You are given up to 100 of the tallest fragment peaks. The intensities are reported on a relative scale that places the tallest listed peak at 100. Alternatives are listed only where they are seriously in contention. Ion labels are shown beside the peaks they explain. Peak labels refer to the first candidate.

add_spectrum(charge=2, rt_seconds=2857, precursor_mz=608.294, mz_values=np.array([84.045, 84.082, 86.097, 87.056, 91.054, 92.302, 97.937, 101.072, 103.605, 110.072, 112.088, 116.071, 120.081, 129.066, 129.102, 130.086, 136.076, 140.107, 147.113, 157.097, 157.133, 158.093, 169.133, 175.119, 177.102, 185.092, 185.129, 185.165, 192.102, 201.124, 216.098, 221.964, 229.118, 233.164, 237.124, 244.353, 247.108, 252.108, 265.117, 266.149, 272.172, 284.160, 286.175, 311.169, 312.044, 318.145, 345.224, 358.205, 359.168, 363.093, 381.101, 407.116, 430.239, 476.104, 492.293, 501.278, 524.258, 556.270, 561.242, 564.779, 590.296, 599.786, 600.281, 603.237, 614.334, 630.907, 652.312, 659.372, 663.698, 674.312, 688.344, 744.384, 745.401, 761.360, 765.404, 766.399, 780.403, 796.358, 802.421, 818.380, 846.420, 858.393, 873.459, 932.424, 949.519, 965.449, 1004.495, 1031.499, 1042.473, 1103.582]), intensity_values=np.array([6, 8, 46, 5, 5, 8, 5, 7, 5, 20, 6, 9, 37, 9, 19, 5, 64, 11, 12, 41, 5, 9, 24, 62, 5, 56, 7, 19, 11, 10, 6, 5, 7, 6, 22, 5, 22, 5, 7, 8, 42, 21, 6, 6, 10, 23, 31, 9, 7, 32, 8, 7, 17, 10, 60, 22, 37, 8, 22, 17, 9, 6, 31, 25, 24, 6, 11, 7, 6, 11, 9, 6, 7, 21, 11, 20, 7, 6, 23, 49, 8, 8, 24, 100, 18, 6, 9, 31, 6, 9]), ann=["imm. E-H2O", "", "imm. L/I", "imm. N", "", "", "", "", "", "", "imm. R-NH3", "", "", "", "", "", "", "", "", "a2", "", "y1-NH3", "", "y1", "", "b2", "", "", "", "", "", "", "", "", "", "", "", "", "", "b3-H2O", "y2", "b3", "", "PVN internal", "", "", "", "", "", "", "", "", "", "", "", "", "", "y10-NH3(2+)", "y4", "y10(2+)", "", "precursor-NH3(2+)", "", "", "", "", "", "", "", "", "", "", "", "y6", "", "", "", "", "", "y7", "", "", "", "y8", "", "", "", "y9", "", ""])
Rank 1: SPVNGSLC[Carbamidomethyl]EPR (near certain, 99%)
Modified residues: carbamidomethylation on C8
Formula: C49H82N16O18S
Calculated monoisotopic mass: 1214.5714 Da
Explained intensity: 37%
Source protein: Nuclear envelope pore membrane protein POM 121 (Pom121, Q8K3Z9)
Protein positions: 105-115
Protein's organism: Mus musculus
Precursor neutral mass: 1214.573 Da
Order not shown by the fragments: S6-L7, C8-E9

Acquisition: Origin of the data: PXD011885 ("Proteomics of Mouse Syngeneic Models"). Sample species: Mus musculus. The sample: strain: MC38; tumor type: colorectal cancer; extract: membrane-enriched fraction. Digestion was done with trypsin. Fragmentation was carried out by HCD, with Q Exactive as the instrument.